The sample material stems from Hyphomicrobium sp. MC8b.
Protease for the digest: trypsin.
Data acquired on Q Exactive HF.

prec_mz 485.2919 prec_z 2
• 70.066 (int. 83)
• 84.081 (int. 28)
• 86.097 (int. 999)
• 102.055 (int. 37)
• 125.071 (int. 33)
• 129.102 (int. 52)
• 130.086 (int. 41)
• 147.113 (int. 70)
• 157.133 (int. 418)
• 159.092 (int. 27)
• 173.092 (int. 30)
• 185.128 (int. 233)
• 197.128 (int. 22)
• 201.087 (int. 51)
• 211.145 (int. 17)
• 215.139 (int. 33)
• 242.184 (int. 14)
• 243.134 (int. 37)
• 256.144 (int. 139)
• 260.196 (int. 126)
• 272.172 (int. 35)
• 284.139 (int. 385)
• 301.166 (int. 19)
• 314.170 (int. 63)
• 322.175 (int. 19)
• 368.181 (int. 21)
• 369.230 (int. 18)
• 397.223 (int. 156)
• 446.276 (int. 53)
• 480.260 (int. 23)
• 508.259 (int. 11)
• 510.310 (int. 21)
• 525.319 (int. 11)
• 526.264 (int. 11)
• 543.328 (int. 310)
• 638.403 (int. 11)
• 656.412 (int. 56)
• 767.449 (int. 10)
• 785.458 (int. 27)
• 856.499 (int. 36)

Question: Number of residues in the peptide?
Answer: Residue count: 8.

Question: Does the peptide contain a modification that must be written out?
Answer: No, nothing to report.

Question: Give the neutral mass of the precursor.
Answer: Mass (neutral) 968.569 Da, computed as (m/z − 1.00728) × 2.

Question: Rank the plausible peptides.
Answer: LAELPWLK
Assignment confidence: confident, 99%

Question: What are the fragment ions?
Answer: 70.066 is Imm-P, 84.081 is Imm-K-NH3, 86.097 is Imm-L/I, 102.055 is Imm-E, 129.102 is y1-H2O, 130.086 is y1-NH3, 147.113 is y1, 157.133 is a2, 159.092 is Imm-W, 173.092 is int. AE-CO, 185.128 is b2, 201.087 is int. AE, 211.145 is int. LP, 215.139 is int. EL-CO, 242.184 is y2-H2O, 243.134 is int. EL, 256.144 is int. PW-CO, 260.196 is y2, 284.139 is int. PW, 314.170 is b3, 397.223 is int. LPW, 446.276 is y3, 510.310 is int. LPWL, 525.319 is y4-H2O, 526.264 is int. ELPW, 543.328 is y4, 656.412 is y5, 767.449 is y6-H2O, 785.458 is y6, 856.499 is y7

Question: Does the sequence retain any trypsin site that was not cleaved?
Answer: No site was missed.

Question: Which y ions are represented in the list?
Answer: y1, y2, y3, y4, y5, y6 and y7.